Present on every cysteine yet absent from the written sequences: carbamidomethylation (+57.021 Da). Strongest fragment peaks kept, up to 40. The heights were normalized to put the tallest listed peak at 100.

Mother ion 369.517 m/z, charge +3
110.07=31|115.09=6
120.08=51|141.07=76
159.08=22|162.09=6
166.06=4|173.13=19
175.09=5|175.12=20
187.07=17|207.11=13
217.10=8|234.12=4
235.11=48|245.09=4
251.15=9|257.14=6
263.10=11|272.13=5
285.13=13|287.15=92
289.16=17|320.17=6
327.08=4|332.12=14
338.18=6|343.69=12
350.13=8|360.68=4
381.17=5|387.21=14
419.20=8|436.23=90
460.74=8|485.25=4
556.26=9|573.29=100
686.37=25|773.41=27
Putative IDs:
- ADFSIHFNR	very strong
Elemental formula: C50H71N15O14 | Calculated mass: 1105.5305 Da | Matched intensity: 84% | Order not shown by the fragments: A1-D2
Interpreted peaks:
110.07=31 [imm H]|115.09=6 [n/a]
120.08=51 [imm F]|141.07=76 [n/a]
159.08=22 [a(2)]|162.09=6 [n/a]
166.06=4 [n/a]|173.13=19 [n/a]
175.09=5 [n/a]|175.12=20 [y(1)]
187.07=17 [b(2)]|207.11=13 [int. FS-CO]
217.10=8 [int. FS-H2O]|234.12=4 [n/a]
235.11=48 [int. FS]|245.09=4 [n/a]
251.15=9 [int. IH]|257.14=6 [int. HF-CO]
263.10=11 [int. DF]|272.13=5 [y(2)-NH3]
285.13=13 [int. HF]|287.15=92 [y(4)(2+)]
289.16=17 [y(2)]|320.17=6 [int. SIH-H2O]
327.08=4 [n/a]|332.12=14 [int. DFS-H2O]
338.18=6 [int. SIH]|343.69=12 [y(5)(2+)]
350.13=8 [int. DFS]|360.68=4 [n/a]
381.17=5 [n/a]|387.21=14 [y(6)(2+)]
419.20=8 [y(3)-NH3]|436.23=90 [y(3)]
460.74=8 [y(7)(2+)]|485.25=4 [int. FSIH]
556.26=9 [y(4)-NH3]|573.29=100 [y(4)]
686.37=25 [y(5)]|773.41=27 [y(6)]

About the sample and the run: The sample analysed here came from Homo sapiens. Fragmentation = HCD.